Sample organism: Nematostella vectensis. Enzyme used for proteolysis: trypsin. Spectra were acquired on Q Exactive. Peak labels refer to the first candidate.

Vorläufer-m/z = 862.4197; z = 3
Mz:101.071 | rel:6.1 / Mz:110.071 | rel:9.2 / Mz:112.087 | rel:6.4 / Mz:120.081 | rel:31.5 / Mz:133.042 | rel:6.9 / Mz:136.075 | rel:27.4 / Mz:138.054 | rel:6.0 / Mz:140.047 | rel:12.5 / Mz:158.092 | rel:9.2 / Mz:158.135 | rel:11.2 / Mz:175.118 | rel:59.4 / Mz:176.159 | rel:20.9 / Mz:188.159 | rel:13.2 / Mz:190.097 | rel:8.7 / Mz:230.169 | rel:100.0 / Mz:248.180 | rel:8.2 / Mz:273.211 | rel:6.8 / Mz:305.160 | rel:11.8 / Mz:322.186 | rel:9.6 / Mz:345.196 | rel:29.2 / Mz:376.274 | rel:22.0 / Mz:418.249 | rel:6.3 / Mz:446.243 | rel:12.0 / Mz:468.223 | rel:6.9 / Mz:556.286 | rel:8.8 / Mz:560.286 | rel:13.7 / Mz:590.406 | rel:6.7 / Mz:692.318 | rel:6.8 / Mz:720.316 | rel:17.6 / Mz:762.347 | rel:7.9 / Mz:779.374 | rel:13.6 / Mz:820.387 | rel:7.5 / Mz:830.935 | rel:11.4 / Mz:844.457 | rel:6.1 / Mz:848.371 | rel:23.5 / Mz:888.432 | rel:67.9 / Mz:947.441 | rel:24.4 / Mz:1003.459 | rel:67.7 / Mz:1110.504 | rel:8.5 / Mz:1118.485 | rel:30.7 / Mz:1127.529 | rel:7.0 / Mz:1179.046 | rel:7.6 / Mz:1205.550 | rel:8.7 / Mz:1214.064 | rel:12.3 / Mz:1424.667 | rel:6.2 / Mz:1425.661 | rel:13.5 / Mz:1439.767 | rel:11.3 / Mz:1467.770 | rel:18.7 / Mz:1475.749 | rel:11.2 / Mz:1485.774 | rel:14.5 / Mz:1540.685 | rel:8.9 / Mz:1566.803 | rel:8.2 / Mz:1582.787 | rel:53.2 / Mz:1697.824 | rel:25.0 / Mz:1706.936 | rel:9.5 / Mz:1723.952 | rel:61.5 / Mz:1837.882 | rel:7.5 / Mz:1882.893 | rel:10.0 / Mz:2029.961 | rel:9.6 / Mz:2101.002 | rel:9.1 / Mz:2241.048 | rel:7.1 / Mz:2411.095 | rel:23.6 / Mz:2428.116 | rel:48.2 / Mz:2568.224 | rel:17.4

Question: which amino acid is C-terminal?
R, arginine.

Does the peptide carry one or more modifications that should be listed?
Yes; a TMT 6/10/11-plex tag on the N-terminus, carbamidomethylation on C4, a TMT 6/10/11-plex tag on K8 and deamidation on N9.

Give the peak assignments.
Imm-Q 101.071; Imm-R-17 112.087; Imm-F 120.081; Imm-C(cam) 133.042; Imm-Y 136.075; y_1-17 158.092; y_1 175.118; intact tag 230.169; y_2-17 305.160; y_2 322.186; b_1 345.196; a_2 418.249; b_2 446.243; y_3-17 468.223; y_4 556.286; b_3 560.286; a_4 692.318; b_4 720.316; b_5 848.371; y_7 888.432; b_6 947.441; y_8 1003.459; b_7 1110.504; y_9 1118.485; a_8 1439.767; b_8 1467.770; y_10 1475.749; b_9 1582.787; b_10 1697.824; b_12 1882.893; b_13 2029.961; b_14 2101.002; y_16 2241.048

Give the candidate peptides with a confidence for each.
[TMT6plex]-DTNC[Carbamidomethyl]QVYK[TMT6plex]N[Deamidated]DGQFAYFR [very strong, 99%]

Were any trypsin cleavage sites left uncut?
1 in total, after K8.

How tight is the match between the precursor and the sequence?
The m/z calculates to 862.4213, so the error is -1.9 ppm.